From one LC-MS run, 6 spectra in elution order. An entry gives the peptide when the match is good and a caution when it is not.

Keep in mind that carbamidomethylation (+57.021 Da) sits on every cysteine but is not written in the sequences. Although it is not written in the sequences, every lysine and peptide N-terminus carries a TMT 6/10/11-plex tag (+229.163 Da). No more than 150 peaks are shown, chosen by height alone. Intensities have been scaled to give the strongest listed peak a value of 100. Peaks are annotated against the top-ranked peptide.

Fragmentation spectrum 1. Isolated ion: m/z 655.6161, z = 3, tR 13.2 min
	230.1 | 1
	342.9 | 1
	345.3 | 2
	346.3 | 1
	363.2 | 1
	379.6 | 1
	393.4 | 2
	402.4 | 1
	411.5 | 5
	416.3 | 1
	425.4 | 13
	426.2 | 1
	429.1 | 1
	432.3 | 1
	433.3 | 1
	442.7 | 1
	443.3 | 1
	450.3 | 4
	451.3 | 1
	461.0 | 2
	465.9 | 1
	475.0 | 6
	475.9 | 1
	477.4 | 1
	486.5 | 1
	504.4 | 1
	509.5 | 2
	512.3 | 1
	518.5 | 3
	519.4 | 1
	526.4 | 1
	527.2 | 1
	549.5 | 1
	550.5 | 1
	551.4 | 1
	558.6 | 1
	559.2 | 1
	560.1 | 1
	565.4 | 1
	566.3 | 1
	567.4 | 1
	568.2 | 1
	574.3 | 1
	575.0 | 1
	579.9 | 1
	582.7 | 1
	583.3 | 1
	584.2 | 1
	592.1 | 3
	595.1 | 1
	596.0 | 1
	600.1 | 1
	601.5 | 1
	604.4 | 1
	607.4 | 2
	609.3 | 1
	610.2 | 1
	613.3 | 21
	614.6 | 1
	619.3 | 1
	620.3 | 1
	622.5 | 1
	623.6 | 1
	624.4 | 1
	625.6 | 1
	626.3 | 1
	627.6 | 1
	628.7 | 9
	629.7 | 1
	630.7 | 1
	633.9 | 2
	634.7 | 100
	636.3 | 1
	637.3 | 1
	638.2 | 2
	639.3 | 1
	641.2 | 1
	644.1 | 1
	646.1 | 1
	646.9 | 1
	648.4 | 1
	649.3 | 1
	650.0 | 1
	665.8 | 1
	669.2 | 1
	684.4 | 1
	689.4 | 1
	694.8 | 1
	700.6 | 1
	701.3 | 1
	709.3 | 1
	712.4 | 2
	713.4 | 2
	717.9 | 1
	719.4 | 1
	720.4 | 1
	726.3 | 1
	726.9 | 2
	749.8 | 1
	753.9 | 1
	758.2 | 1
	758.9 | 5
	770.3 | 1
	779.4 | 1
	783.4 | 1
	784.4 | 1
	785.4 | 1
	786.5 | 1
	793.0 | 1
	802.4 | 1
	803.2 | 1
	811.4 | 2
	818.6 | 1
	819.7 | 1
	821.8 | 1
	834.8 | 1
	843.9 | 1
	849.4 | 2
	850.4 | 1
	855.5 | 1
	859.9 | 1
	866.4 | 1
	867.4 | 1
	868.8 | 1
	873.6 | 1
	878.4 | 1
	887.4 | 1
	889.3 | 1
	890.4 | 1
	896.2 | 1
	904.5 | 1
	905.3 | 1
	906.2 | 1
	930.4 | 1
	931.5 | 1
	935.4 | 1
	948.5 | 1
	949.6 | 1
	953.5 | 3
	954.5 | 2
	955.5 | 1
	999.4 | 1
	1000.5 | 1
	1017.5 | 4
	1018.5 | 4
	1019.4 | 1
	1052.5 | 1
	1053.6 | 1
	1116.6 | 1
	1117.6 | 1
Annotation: [(450.3, "y4"), (1017.5, "y9"), (712.4, "b4"), (849.4, "b5 +H"), (425.4, "b5(2+)"), (475.0, "b6(2+) +V"), (518.5, "b7(2+) +S"), (451.3, "y4+i"), (850.4, "b5+i")]
Plausible peptides: {"DM[Oxidation]GYHVSMM[Dioxidation]ADSTSR": "20%", "DM[Oxidation]GYHVSM[Dioxidation]MADSTSR": "15%", "none of these": "65%"}
The site of the modification is ambiguous.

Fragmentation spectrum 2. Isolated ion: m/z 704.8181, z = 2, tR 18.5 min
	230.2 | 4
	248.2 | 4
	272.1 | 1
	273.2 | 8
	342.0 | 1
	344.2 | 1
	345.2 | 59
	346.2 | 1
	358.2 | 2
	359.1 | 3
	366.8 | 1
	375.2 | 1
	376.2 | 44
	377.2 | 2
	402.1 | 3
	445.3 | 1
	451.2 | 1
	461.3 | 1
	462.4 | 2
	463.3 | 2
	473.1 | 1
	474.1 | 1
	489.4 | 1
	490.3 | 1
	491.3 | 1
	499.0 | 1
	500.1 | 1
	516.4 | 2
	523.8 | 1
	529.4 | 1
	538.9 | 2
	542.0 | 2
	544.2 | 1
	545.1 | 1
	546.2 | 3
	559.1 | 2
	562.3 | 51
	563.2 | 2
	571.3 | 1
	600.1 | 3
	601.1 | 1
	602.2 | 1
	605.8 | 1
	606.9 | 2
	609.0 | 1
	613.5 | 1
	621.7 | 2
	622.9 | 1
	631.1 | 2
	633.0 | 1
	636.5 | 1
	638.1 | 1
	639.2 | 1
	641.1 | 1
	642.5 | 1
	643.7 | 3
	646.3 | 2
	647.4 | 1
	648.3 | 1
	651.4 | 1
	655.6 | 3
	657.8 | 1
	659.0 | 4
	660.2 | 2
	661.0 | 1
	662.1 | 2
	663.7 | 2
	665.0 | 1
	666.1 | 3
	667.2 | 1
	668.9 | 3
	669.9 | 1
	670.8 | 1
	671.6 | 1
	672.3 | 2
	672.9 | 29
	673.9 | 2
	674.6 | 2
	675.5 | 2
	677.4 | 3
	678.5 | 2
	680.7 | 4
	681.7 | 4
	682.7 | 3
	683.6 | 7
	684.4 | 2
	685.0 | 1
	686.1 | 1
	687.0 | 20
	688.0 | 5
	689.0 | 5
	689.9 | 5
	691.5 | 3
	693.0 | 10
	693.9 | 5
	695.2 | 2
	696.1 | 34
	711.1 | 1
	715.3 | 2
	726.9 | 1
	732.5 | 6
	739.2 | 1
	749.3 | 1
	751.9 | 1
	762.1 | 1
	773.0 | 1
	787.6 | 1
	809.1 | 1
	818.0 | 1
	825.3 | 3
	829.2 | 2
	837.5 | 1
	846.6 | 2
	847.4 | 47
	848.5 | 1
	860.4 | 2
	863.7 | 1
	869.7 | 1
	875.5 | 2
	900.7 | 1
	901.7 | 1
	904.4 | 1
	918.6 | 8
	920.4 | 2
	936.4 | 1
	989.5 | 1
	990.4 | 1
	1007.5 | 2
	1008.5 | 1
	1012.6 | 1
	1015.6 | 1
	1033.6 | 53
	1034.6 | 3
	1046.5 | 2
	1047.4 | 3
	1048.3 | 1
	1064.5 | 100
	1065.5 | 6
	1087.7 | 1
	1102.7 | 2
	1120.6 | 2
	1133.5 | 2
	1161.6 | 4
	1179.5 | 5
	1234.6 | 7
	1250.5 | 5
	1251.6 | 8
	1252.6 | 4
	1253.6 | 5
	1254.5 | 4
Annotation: [(376.2, "y3 +SNR"), (562.3, "y5 +AD"), (677.4, "y6 +D"), (920.4, "y8 +GW"), (1007.5, "y9 +S"), (1064.5, "y10 +G"), (345.2, "b1 +N[Deamidated]"), (732.5, "b5"), (847.4, "b6 +D"), (918.6, "b7 +A"), (1033.6, "b8 +D"), (1120.6, "b9 +S"), (1234.6, "b10 +N"), (359.1, "y3-17"), (1046.5, "y10-18"), (1047.4, "y10-17"), (715.3, "b5-17"), (696.1, "prec-18(2+)"), (377.2, "y3+i"), (563.2, "y5+i"), (848.5, "b6+i"), (1008.5, "y9+i"), (1034.6, "b8+i"), (1048.3, "y10-17+i"), (1065.5, "y10+i")]
Plausible peptides: {"N[Deamidated]GSGWDADSNR": "99%"}

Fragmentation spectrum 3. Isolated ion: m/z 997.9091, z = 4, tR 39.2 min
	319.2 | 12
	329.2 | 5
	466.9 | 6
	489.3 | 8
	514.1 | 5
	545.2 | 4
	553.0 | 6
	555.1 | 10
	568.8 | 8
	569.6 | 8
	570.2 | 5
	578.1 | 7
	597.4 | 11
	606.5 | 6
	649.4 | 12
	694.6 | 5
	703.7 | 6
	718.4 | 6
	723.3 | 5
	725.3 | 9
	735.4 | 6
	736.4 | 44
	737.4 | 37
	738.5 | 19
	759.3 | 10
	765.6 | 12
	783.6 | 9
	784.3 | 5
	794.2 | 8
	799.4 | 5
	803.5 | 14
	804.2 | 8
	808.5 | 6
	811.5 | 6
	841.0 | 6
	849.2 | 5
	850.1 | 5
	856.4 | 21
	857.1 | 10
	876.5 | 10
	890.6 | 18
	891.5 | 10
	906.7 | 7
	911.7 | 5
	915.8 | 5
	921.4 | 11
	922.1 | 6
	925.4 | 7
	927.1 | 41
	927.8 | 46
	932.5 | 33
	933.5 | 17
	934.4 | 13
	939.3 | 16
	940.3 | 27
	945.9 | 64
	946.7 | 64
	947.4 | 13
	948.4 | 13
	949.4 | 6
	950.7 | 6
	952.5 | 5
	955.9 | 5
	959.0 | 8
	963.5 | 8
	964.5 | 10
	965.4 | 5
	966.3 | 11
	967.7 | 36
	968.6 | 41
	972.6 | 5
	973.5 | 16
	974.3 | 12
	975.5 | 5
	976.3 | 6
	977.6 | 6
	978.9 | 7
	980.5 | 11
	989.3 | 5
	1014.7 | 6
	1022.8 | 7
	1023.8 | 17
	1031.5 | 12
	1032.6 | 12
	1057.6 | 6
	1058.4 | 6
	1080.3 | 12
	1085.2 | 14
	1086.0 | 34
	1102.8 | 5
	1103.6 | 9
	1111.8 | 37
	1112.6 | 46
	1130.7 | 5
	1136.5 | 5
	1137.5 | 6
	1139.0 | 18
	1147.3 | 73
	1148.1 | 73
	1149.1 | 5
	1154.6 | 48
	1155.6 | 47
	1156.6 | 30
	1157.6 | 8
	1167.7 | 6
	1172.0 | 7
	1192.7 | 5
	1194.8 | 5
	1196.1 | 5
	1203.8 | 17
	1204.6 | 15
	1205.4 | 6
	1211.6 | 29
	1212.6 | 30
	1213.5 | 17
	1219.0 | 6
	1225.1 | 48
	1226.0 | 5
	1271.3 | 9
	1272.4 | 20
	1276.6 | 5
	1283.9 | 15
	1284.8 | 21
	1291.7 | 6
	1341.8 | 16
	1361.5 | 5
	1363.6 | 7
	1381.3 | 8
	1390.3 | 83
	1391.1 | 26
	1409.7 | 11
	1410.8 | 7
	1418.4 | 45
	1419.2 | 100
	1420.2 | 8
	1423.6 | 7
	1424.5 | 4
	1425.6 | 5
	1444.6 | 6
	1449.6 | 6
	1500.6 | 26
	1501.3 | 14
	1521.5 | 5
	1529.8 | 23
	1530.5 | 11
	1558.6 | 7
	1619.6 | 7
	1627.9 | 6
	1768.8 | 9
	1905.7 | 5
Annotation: [(319.2, "y3 +GSR"), (932.5, "y9"), (939.3, "y18(2+)"), (967.7, "y19(2+) +G"), (1031.5, "y20(2+) +Q"), (1111.8, "y21(2+) +C"), (1147.3, "y22(2+) +A"), (1203.8, "y23(2+) +L"), (1283.9, "y24(2+) +C"), (856.4, "y24(3+)"), (927.1, "y26(3+) +PD"), (1418.4, "y27(2+) +G"), (945.9, "y27(3+)"), (329.2, "b1 +V"), (489.3, "b2 +C"), (649.4, "b3 +C"), (736.4, "b4 +S"), (890.6, "b6 +PG"), (1154.6, "b8 +TY"), (1211.6, "b9 +G"), (1423.6, "b11 +PD"), (1271.3, "b21(2+)"), (1272.4, "b34(3+)"), (718.4, "b4-18"), (973.5, "b7-18"), (891.5, "b6+i"), (933.5, "y9+i"), (974.3, "b7-18+i"), (1424.5, "b11+i")]
Plausible peptides: {"VCCSPGTYGPDCLACQGGSQRPCSGN[Deamidated]GHCSGDGSR": "85%", "VCCSPGTYGPDCLACQGGSQ[Deamidated]RPCSGNGHCSGDGSR": "10%"}
The site of the modification is ambiguous.

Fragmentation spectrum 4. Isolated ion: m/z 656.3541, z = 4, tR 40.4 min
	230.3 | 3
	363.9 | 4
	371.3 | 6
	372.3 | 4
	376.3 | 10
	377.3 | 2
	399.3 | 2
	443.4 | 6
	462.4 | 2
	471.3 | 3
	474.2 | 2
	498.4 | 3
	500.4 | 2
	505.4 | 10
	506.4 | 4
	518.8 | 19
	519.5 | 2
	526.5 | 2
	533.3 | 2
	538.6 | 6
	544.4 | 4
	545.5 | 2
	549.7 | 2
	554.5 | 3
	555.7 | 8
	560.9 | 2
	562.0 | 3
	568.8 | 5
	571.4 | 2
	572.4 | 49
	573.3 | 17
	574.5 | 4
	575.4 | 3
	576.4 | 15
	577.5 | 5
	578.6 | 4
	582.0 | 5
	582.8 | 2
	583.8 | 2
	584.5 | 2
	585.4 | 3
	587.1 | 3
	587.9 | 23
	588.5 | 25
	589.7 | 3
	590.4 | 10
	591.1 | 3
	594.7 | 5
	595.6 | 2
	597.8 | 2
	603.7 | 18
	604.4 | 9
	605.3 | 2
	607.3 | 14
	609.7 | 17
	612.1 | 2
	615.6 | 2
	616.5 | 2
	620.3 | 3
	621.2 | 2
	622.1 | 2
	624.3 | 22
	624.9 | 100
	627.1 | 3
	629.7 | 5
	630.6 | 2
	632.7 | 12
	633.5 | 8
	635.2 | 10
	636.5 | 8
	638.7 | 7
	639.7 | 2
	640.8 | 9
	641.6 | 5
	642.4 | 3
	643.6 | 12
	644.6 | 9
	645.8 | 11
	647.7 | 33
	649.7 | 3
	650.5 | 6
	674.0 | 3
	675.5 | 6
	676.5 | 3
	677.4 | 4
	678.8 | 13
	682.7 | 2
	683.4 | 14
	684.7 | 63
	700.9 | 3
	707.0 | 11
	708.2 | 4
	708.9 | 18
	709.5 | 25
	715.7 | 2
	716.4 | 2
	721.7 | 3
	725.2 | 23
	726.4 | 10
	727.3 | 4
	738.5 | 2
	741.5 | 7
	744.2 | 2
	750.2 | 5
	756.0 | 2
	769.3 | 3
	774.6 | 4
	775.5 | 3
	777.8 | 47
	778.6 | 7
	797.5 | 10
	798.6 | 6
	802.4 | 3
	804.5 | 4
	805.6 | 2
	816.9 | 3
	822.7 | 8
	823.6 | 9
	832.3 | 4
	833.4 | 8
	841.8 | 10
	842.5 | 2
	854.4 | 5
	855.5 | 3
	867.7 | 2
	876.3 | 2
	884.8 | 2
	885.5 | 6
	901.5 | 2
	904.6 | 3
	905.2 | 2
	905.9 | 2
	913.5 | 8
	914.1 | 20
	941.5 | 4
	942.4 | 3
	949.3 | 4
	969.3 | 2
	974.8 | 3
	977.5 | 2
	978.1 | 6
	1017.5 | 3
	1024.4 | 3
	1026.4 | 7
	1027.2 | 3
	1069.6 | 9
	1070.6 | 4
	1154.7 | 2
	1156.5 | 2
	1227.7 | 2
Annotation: [(376.3, "y1 +K"), (505.4, "y2 +E"), (576.4, "y3 +A"), (675.5, "y4 +V"), (804.5, "y5 +E"), (587.9, "y8(2+) +VRD"), (708.9, "y10(2+) +LE"), (777.8, "y11(2+) +H"), (518.8, "y11(3+)"), (841.8, "y12(2+) +Q"), (609.7, "y14(3+) +GS"), (684.7, "y17(3+) +PGA"), (443.4, "b3 +AAA"), (572.4, "b4 +E"), (797.5, "b7 +PGA"), (854.4, "b8 +G"), (941.5, "b9 +S"), (1069.6, "b10 +Q"), (725.2, "b13(2+) +HLE"), (607.3, "b16(3+) +VRD"), (683.4, "b18(3+) +EV"), (707.0, "b19(3+) +A"), (913.5, "y14(2+) or a9"), (377.3, "y1+i"), (506.4, "y2+i"), (573.3, "b4+i"), (577.5, "y3+i"), (676.5, "y4+i"), (798.6, "b7+i"), (805.6, "y5+i"), (855.5, "b8+i"), (942.4, "b9+i"), (1070.6, "b10+i")]
Plausible peptides: {"AAAEPGAGSQHLEVRDEVAEK": "99%"}

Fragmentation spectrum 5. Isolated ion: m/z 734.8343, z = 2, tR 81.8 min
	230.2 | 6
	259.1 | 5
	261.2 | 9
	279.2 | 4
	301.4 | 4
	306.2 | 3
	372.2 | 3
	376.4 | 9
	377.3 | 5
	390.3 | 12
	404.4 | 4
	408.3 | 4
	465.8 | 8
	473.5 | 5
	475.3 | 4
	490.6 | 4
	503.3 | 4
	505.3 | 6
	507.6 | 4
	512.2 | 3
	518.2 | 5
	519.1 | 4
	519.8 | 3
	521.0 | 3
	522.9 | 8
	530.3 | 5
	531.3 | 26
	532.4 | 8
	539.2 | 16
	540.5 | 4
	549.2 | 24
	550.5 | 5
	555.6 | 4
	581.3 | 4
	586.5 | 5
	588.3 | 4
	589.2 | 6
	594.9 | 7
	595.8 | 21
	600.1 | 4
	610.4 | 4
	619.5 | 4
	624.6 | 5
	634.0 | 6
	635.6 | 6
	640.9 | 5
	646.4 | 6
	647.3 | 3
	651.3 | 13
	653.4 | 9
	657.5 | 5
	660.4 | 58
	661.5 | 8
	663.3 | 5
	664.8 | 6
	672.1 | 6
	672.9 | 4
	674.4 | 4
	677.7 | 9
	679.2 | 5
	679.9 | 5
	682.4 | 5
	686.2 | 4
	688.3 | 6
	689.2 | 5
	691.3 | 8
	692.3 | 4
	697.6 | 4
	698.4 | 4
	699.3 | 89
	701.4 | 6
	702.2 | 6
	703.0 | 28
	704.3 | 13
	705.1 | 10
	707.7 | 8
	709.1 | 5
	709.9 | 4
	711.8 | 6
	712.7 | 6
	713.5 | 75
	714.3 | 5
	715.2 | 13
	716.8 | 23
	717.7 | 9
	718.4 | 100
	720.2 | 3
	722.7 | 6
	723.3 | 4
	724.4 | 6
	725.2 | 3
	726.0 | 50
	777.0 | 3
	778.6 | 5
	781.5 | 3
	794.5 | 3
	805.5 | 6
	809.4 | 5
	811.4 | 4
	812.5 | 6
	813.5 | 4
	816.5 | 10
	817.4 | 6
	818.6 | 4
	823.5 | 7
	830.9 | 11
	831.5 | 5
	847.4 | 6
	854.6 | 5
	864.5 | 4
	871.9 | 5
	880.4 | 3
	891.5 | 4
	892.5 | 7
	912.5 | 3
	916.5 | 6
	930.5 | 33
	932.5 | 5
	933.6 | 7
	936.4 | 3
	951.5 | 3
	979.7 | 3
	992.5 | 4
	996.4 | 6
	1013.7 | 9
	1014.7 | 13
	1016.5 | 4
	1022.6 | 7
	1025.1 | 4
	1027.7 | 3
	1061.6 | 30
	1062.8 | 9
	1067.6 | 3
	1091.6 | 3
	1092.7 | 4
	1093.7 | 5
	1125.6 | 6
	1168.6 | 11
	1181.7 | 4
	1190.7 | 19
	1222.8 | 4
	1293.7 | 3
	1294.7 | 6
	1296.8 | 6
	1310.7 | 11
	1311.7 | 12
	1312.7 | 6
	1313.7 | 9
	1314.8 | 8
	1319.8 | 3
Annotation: [(279.2, "y2 +EM"), (539.2, "y4 +ME"), (823.5, "y8"), (880.4, "y9 +G"), (1168.6, "y13"), (301.4, "b1 +A"), (475.3, "b3 +SS"), (646.4, "b6 +GGG"), (930.5, "b10"), (1061.6, "b11 +M"), (1190.7, "b12 +E"), (390.3, "y3-18"), (691.3, "y6-18"), (912.5, "b10-18"), (726.0, "prec-18(2+)"), (1062.8, "b11+i")]
Plausible peptides: {"ASSGGGGGGLMEEM": "99%"}

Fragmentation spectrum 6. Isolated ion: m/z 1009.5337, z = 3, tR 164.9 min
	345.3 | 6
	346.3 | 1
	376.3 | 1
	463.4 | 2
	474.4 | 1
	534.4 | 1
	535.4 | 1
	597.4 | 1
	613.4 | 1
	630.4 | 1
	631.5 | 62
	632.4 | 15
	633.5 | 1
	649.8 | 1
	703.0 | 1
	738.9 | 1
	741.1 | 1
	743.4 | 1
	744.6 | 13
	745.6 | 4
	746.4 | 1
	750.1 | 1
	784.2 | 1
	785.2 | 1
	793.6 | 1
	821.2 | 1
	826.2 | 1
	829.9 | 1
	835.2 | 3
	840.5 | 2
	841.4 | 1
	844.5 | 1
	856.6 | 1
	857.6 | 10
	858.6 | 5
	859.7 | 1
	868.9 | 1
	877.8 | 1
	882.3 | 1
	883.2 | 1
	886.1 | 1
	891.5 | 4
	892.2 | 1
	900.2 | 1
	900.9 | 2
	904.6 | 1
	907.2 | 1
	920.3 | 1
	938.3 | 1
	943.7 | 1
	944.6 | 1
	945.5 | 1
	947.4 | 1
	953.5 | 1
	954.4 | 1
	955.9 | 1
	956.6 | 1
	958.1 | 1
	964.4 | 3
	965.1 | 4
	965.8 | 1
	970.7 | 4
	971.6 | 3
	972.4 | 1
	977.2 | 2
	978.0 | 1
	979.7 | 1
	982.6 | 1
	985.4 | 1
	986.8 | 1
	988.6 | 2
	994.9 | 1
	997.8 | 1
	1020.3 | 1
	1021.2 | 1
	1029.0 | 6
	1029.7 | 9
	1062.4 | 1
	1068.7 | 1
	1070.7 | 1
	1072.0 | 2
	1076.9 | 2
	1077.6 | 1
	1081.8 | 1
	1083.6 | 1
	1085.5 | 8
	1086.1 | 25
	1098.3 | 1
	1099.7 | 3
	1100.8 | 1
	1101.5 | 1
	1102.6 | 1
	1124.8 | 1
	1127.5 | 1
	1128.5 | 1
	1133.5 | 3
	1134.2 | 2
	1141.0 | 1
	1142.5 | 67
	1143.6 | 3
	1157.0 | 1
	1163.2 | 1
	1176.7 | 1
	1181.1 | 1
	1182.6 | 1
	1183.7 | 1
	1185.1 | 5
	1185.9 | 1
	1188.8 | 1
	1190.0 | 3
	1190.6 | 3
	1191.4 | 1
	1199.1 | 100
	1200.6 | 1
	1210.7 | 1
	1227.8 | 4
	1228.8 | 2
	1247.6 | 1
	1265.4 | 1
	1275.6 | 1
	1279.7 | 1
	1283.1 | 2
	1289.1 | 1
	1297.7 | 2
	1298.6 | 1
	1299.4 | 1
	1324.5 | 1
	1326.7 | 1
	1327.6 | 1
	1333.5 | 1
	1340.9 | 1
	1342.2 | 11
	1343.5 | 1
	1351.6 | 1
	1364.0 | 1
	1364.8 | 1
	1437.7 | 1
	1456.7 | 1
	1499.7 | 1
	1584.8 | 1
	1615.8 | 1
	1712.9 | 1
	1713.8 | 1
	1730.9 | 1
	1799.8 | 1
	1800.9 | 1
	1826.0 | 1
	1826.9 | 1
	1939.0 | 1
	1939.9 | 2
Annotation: [(463.4, "y2 +SK"), (631.5, "y4 +PA"), (744.6, "y5 +I"), (857.6, "y6 +L"), (970.7, "y7 +I"), (1099.7, "y8 +E"), (1227.8, "y9 +Q"), (345.3, "b1 +N[Deamidated]"), (964.4, "b16(2+)"), (1029.0, "b17(2+) +E"), (1085.5, "b18(2+) +I"), (1142.5, "b19(2+) +L"), (891.5, "b15-18(2+)"), (632.4, "y4+i"), (745.6, "y5+i"), (858.6, "y6+i"), (971.6, "y7+i"), (1100.8, "y8+i"), (1228.8, "y9+i")]
Plausible peptides: {"N[Deamidated]GPGFHNDIDSNSTIQEILIPASK": "90%"}

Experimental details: Organism of origin: Homo sapiens. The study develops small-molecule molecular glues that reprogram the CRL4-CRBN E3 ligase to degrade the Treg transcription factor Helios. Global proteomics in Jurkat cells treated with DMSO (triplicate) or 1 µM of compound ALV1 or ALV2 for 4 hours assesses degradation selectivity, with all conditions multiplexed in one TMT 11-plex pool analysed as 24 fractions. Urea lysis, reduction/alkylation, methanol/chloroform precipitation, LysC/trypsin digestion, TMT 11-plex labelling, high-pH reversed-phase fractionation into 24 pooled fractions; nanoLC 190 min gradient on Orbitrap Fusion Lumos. Experimental condition: run type: fraction series; strain: Jurkat; material: cells; health: T-cell acute lymphoblastic leukemia cell line; time: 4 hours; tmt channels: vehicle (DMSO) x3, ALV1 1 µM, ALV2 1 µM; fraction: 16. The protein sample was treated with trypsin for digestion. Mass spectrometer: Orbitrap Fusion Lumos. Fragmentation method: CID. The fragment scans are low resolution (about ±0.5 m/z).